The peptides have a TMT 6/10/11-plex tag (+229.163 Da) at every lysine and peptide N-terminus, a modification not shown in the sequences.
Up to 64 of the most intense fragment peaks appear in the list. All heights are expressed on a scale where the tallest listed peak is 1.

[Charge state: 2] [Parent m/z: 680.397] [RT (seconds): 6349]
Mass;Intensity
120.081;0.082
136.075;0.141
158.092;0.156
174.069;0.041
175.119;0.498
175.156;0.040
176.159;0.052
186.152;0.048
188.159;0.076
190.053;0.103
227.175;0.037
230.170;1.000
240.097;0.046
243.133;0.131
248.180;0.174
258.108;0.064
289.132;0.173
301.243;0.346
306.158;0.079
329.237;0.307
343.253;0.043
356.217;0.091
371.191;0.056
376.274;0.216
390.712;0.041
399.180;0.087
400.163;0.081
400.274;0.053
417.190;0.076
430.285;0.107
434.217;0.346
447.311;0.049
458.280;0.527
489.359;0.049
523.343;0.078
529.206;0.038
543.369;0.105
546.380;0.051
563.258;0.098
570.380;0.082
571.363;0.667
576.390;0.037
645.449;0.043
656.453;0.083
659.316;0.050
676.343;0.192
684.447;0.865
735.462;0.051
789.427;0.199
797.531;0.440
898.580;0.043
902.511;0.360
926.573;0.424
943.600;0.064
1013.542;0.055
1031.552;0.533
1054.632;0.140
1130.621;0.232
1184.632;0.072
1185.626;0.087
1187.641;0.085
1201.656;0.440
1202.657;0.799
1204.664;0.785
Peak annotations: [(175.119, "y1 +R"), (306.158, "y2 +M"), (434.217, "y3 +Q"), (563.258, "y4 +E"), (676.343, "y5 +L"), (789.427, "y6 +I"), (902.511, "y7 +L"), (1031.552, "y8 +E"), (329.237, "b1 +V"), (458.280, "b2 +E"), (571.363, "b3 +L"), (684.447, "b4 +I"), (797.531, "b5 +L"), (926.573, "b6 +E"), (1054.632, "b7 +Q"), (158.092, "y1-17"), (289.132, "y2-17"), (417.190, "y3-17"), (659.316, "y5-17"), (1013.542, "y8-18"), (301.243, "a1"), (430.285, "a2"), (543.369, "a3"), (656.453, "a4"), (898.580, "a6"), (227.175, "internal LI"), (240.097, "internal EQ-18"), (243.133, "internal EL"), (258.108, "internal EQ"), (356.217, "internal ELI"), (371.191, "internal LEQ"), (230.170, "tag ion")]
Candidates:
  VELILEQMR, probability 99%
Chemical formula: C57[13C]4H107N14[15N]O17S | Calculated mass: 1358.7795 Da | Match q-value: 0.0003 | Order taken from the database: none

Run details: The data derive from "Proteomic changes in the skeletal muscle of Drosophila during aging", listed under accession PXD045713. Sampled organism(s): Drosophila melanogaster. The sample: run type: fraction series; strain: w1118; material: thorax (skeletal muscle), male; mixed conditions: age 1 week and 8 weeks; fraction: 4. Enzymatic digestion was performed using trypsin. Which instrument and fragmentation? Orbitrap Fusion and HCD.